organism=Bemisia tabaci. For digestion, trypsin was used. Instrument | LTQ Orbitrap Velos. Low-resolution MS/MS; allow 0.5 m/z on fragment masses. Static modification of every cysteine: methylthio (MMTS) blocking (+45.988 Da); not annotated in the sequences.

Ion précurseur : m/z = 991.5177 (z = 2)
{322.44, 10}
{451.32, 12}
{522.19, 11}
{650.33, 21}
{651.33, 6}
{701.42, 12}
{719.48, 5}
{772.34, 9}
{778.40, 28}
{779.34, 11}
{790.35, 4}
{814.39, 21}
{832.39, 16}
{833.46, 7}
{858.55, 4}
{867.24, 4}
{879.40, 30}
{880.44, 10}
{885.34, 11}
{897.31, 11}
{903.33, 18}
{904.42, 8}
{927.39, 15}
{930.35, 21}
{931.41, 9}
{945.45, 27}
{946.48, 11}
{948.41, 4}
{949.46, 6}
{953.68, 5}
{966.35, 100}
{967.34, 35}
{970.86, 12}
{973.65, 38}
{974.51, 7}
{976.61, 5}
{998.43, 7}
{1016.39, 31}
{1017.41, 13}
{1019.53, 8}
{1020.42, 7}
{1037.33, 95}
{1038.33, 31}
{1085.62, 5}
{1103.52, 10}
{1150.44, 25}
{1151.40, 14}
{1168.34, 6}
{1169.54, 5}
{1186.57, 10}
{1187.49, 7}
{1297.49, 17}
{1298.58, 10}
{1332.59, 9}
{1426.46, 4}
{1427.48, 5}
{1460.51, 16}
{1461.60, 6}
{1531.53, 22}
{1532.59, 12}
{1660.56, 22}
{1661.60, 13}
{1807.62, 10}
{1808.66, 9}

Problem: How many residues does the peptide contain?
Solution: 17 residues.

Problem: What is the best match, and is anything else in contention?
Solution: LISLEEFIASTQQAEFR
How sure: near certain, 99%

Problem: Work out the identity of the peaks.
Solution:
| m/z | ion |
|---|---|
| 451.32 | y(3) |
| 522.19 | y(4) |
| 650.33 | y(5) |
| 879.40 | y(7) |
| 966.35 | y(8) |
| 1037.33 | y(9) |
| 1150.44 | y(10) |
| 1297.49 | y(11) |
| 1426.46 | y(12) |
| 832.39 | b(7) |
| 945.45 | b(8) |
| 1016.39 | b(9) |
| 1103.52 | b(10) |
| 1332.59 | b(12) |
| 1460.51 | b(13) |
| 1531.53 | b(14) |
| 1660.56 | b(15) |
| 1807.62 | b(16) |
| 948.41 | y(8)-H2O |
| 949.46 | y(8)-NH3 |
| 814.39 | b(7)-H2O |
| 927.39 | b(8)-H2O |
| 998.43 | b(9)-H2O |
| 1085.62 | b(10)-H2O |
| 1186.57 | b(11)-H2O |
| 778.40 | y(6) or y(13)^2 |
| 651.33 | y(5) 13C |
| 833.46 | b(7) 13C |
| 880.44 | y(7) 13C |
| 946.48 | b(8) 13C |
| 967.34 | y(8) 13C |
| 1017.41 | b(9) 13C |
| 1038.33 | y(9) 13C |
| 1151.40 | y(10) 13C |
| 1187.49 | b(11)-H2O 13C |
| 1298.58 | y(11) 13C |
| 1461.60 | b(13) 13C |
| 1532.59 | b(14) 13C |
| 1661.60 | b(15) 13C |
| 1808.66 | b(16) 13C |

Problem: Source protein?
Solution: NUCB1-like N-terminal domain-containing protein (BEMITA_LOCUS5572, A0A9P0F2Q7), residues 327 to 343.

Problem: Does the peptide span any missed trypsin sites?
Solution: Count: 0.

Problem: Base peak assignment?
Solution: The signal at m/z 966.35 is annotated y(8): the last 8 residues (STQQAEFR), charge 1+.

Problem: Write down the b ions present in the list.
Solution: b7, b8, b9, b10, b12, b13, b14, b15 and b16.